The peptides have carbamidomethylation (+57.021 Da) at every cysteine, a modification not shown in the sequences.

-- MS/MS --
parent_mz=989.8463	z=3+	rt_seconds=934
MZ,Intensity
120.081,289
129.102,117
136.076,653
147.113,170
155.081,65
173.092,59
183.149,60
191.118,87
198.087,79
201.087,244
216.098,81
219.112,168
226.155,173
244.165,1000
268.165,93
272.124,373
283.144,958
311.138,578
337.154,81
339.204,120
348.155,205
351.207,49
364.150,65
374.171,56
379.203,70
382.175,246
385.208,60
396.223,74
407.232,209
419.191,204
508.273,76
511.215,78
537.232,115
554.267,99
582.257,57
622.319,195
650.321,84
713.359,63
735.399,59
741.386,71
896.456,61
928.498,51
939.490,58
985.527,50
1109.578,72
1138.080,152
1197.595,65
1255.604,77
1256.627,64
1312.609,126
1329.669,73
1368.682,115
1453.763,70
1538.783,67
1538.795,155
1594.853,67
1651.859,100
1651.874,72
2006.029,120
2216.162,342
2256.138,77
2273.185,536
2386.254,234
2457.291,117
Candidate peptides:
1. YFAEALGPLQSFQARPDDLLINTYPK | 99%
Modifications: none
Calculated monoisotopic mass: 2966.5178 Da
Error: -0.2 ppm
Matched intensity: 79%
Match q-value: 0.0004
Observed mass: 2966.517 Da
Residues whose order the peaks leave open: Y1-F2, P8-L9, S11-L20
Annotation: y2 (244.165); a2 (283.144); imm(Y) (136.076); b2 (311.138); y20 (2273.185); AEA internal (272.124); y19 (2216.162); imm(F) (120.081); b3 (382.175); AE internal (201.087); y21 (2386.254); y3 (407.232); FAE internal (348.155); FAEA internal (419.191); y5 (622.319); y2-18 (226.155); y1 (147.113); FA internal (219.112); PLQ internal (339.204); y17 (2006.029); y1-18 (129.102); y22 (2457.291); LGP internal (268.165); FA-28 internal (191.118); QS internal (216.098); QS-18 internal (198.087); b4 (511.215); y20-17 (2256.138); y4 (508.273); GPLQ internal (396.223); GP internal (155.081); AEAL internal (385.208); y6 (735.399); AE-28 internal (173.092); y16(2+) (939.490); b5 (582.257)

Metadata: Sample conditions: material: cells. The digest was prepared with trypsin. The peptides were measured on Orbitrap Fusion Lumos.